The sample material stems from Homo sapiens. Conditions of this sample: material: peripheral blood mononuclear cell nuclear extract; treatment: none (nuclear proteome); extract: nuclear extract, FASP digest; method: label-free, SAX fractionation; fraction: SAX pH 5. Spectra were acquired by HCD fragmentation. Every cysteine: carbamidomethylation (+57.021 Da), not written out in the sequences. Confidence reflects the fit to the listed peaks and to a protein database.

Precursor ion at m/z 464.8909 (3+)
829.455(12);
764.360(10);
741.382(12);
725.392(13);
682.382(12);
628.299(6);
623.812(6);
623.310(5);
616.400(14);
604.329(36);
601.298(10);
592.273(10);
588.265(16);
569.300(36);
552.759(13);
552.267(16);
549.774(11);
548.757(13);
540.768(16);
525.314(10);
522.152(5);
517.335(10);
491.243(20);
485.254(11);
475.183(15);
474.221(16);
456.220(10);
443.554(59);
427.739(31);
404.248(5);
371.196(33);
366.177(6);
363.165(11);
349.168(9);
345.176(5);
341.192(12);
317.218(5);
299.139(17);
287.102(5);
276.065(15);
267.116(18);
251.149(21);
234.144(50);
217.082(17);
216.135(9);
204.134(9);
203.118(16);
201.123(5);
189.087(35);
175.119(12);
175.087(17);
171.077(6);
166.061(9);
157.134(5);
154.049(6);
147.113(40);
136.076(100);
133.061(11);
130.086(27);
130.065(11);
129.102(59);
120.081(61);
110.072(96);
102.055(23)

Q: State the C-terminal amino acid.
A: Lysine, K.

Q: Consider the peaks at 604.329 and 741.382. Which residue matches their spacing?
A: The residue mass of histidine (H) is 137.059, which matches the gap of 137.053.

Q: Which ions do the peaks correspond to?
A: 147.113 = y1 +K, 234.144 = y2 +S, 491.243 = y4 +QE, 604.329 = y5 +I, 741.382 = y6 +H, 371.196 = y6^2, 427.739 = y7^2 +L, 485.254 = y8^2 +D, 549.774 = y9^2 +E, 623.310 = y10^2 +F, 129.102 = y1-H2O, 130.086 = y1-NH3, 216.135 = y2-H2O, 345.176 = y3-H2O, 474.221 = y4-NH3, 540.768 = y9-H2O^2, 475.183 = b4-CH4SO, 588.265 = b5-CH4SO, 267.116 = a2, 443.554 = parent-CH4SO^3, 189.087 = internal-ES-CO, 217.082 = internal-ES, 251.149 = internal-LH, 366.177 = internal-DLH, 102.055 = imm(E), 110.072 = imm(H), 120.081 = imm(F), 623.812 = y10^2 M+1

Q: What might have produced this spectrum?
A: M(ox)FEDLHIQESK, probability 90%